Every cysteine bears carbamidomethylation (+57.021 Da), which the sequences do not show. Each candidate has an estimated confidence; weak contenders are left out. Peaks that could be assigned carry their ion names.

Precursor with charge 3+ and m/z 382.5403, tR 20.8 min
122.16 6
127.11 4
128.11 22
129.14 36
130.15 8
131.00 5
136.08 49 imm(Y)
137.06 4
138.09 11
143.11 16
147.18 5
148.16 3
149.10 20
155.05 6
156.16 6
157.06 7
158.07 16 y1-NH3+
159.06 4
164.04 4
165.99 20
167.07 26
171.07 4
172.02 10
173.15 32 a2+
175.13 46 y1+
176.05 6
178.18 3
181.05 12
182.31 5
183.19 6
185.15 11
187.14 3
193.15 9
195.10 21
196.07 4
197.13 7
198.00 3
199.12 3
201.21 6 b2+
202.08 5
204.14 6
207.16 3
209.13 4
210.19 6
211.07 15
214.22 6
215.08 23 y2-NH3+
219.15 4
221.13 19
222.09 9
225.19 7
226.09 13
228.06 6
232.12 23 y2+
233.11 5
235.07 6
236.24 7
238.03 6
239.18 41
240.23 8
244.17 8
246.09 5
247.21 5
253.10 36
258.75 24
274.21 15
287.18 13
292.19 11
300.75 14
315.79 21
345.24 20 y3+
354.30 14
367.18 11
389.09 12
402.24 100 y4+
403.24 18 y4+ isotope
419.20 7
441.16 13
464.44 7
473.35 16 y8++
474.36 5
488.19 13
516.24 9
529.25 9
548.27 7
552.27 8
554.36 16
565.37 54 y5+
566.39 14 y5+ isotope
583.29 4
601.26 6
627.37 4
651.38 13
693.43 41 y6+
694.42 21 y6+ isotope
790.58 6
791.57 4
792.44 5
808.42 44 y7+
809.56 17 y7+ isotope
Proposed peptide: VTHDKYGLGR
Confidence in the match: 99%
Chemical formula: C50H80N16O15
Calculated monoisotopic mass: 1144.5989 Da
Backbone bonds with an ion: 8 of 9
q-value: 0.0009
Protein: ATP-dependent DNA helicase (pcrA, A0R3N3)
Residues: 739-748
Order not fixed by the main ion series: V1-T2

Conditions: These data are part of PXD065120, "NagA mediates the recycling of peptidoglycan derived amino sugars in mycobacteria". Sample organism: Mycolicibacterium smegmatis. The peptides come from proteins digested with trypsin. Spectrometer: Orbitrap Fusion. Expect fragment mass errors of up to 0.5 m/z.